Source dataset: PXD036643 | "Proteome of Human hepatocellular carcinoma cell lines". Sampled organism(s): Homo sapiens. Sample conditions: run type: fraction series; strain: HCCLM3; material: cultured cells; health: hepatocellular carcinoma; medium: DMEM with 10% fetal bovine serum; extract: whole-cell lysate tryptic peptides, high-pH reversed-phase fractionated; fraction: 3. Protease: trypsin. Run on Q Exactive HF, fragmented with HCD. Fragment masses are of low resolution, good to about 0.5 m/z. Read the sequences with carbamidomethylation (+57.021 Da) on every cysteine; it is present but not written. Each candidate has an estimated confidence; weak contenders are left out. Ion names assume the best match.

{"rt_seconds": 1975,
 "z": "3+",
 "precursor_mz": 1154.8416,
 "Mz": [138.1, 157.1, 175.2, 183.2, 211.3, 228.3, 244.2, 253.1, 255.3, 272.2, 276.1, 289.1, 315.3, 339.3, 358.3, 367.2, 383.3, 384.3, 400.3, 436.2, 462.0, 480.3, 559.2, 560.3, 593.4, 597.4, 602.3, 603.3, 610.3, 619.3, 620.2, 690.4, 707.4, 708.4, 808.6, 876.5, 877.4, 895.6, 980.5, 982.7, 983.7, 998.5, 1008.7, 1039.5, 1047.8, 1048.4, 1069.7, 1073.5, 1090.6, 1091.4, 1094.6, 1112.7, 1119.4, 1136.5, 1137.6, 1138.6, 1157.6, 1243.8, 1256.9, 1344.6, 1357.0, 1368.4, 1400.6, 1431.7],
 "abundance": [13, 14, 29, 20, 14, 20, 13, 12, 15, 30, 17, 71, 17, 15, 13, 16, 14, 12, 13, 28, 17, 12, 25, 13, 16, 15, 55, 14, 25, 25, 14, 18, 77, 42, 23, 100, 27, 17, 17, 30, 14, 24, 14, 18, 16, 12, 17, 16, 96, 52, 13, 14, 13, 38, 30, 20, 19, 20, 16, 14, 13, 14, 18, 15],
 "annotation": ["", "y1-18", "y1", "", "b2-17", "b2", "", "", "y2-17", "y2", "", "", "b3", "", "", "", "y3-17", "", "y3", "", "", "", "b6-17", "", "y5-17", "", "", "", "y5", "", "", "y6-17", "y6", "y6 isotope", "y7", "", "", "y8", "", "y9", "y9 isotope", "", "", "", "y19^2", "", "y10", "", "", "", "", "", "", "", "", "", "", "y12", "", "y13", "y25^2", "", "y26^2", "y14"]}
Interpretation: LNSSSSSSSNSSNEREDFDSTSSSSSTPPLQPR isolated at M+1
Estimated probability: 80%
Next best: anything else (20%)
Observed mass: 3461.503 Da (M+1 peak)